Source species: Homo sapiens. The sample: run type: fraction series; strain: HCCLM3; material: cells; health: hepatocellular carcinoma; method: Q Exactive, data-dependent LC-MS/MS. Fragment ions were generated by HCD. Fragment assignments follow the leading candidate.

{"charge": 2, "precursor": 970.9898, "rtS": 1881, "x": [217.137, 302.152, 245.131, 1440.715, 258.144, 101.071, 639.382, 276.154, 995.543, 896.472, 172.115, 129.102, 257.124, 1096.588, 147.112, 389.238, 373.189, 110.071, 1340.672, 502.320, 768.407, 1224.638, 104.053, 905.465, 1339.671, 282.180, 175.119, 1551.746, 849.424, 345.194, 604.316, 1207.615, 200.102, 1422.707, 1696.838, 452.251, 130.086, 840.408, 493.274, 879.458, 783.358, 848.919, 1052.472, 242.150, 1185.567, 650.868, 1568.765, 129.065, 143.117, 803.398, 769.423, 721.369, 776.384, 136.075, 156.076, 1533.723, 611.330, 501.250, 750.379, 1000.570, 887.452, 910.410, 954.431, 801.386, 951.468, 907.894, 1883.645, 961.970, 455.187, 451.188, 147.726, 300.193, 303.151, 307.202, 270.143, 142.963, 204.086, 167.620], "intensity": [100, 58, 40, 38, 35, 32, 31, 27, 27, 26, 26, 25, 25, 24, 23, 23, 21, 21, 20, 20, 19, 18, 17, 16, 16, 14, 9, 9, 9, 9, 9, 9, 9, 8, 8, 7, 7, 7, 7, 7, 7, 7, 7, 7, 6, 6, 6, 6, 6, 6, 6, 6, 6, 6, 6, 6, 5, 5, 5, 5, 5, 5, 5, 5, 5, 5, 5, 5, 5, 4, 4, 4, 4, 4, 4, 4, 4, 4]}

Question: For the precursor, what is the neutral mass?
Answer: By the relation M = (m/z − 1.00728) × 2, M is 1939.965 Da.

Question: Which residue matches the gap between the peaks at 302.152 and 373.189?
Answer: A residue mass of 71.037, that of alanine (A), matches the observed gap of 71.037.

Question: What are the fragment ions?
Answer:
y1 147.112
y2 276.154
y3 389.238
y4 502.320
y5 639.382
y6 768.407
y7 896.472
y8 995.543
y9 1096.588
y10 1224.638
y11 1339.671
y12 1440.715
y13 1568.765
y15 1696.838
y15(2+) 848.919
y16(2+) 905.465
b2 245.131
b3 302.152
b4 373.189
b5 501.250
y1-H2O 129.102
y1-NH3 130.086
y2-H2O 258.144
y7-NH3 879.458
y10-NH3 1207.615
y10-NH3(2+) 604.316
y12-H2O 1422.707
y13-NH3 1551.746
y13-NH3(2+) 776.384
y15-NH3(2+) 840.408
a2 217.137
a4 345.194
precursor-H2O(2+) 961.970
int GA 129.065
int AQ 200.102
int IGA 242.150
int GAQ 257.124
int EHLI 493.274
imm Q 101.071
imm M 104.053
imm H 110.071
y15(2+) M+1 849.424
y11 M+1 1340.672

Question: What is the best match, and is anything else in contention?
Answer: MIGAQTDQTVQEHLIEK (99%)

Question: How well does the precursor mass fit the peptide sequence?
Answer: The error is -1.2 ppm, given a calculated m/z of 970.9909.

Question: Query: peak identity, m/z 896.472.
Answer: That peak, m/z 896.472, is y7: the last 7 residues (QEHLIEK), charge 1+.

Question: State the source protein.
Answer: Exportin-1 (XPO1, O14980), residues 640 to 656.

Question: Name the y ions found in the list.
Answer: y1, y2, y3, y4, y5, y6, y7, y8, y9, y10, y11, y12, y13, y15 and y16.